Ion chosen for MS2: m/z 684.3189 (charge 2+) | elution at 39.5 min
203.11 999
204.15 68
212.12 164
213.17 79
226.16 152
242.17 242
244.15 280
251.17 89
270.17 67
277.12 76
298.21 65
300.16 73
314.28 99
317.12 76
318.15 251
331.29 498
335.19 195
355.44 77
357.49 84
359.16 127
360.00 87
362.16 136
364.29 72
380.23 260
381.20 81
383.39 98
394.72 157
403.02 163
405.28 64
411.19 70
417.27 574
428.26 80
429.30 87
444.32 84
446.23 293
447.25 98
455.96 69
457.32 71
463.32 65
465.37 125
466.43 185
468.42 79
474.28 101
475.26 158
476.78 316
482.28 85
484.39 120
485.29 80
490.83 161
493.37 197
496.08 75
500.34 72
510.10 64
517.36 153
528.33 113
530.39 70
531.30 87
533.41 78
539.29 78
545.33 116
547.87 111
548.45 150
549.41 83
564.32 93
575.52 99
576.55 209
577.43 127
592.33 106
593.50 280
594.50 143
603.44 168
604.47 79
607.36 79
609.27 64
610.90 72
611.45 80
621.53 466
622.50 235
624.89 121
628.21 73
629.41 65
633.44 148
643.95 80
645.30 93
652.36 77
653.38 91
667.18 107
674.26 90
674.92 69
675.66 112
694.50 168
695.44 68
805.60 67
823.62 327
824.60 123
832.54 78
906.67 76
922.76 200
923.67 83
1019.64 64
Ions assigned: 331.29 (y3), 444.32 (y4), 607.36 (y5), 694.50 (y6), 823.62 (y7), 318.15 (b3), 446.23 (b4), 545.33 (b5), 674.26 (b6), 314.28 (y3-NH3), 300.16 (b3-H2O), 428.26 (b4-H2O), 429.30 (b4-NH3), 528.33 (b5-NH3), 1019.64 (b9-H2O), 203.11 (b2 or y2), 675.66 (precursor-H2O++), 447.25 (b4 M+1), 695.44 (y6 M+1), 824.60 (y7 M+1)
Candidate: SDDQVESYIKPS
Est. probability: 99%
Chemical formula: C58H90N14O24 | Calculated monoisotopic mass: 1366.6252 Da | Precursor mass error: -1.5 ppm | Organism: Arabidopsis thaliana | Cleavage: one end was not made by the enzyme | Residues the ladder does not order: S1-D3, K10-S12

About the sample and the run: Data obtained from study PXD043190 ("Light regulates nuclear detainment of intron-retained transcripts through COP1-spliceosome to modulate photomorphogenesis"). Sampled organism(s): Arabidopsis thaliana. Sample conditions: genotype: DCS4 overexpression (Flag tag); treatment: immunoprecipitation bait DCS4 (Flag tag). Proteolysis: trypsin. The instrument in this experiment was Orbitrap Fusion; ions were fragmented by HCD. Fragment tolerance: 0.5 m/z.